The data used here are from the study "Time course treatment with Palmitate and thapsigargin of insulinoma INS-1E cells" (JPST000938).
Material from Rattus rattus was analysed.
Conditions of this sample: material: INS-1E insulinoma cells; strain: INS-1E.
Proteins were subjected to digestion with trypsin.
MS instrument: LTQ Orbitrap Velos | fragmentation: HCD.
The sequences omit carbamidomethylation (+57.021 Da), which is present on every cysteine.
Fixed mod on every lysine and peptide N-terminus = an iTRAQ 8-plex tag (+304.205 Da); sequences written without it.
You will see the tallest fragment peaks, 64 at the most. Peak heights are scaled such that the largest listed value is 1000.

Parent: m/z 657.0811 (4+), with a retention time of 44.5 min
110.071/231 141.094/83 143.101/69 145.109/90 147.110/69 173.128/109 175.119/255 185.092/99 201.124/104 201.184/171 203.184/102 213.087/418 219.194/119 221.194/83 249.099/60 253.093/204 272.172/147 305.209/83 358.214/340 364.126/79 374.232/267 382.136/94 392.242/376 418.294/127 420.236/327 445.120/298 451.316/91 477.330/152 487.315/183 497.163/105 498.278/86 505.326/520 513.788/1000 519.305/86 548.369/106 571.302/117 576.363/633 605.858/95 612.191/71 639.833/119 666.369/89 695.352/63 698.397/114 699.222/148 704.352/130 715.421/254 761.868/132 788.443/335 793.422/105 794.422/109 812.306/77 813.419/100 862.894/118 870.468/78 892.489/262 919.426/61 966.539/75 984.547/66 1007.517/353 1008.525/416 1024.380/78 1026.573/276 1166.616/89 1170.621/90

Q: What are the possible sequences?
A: SLAPDLSDDEHDPVDSISRPR 99%

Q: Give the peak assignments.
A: 175.119 y1; 272.172 y2; 715.421 y6; 358.214 y6++; 1026.573 y9; 513.788 y9++; 571.302 y10++; 639.833 y11++; 704.352 y12++; 761.868 y13++; 862.894 y15++; 919.426 y16++; 392.242 b1; 505.326 b2; 576.363 b3; 788.443 b5; 498.278 y4-NH3; 698.397 y6-NH3; 813.419 y7-NH3; 695.352 y12-H2O++; 487.315 b2-H2O; 477.330 a2; 548.369 a3; 173.128 internal-LS-CO; 185.092 internal-PD-CO; 201.124 internal-LS; 213.087 internal-PD; 253.093 internal-HD; 364.126 internal-DEH-H2O; 382.136 internal-DEH; 497.163 internal-DDEH; 110.071 imm. H; 305.209 whole tag

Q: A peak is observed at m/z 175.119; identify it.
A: At m/z 175.119: y1, corresponding to the last residue (R), charge 1+.

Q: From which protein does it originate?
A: Unconventional myosin-XVIIIa (Myo18a, D3ZFD0, Rattus norvegicus), residues 2004 to 2024; the same sequence is also encoded elsewhere (other genes: 2).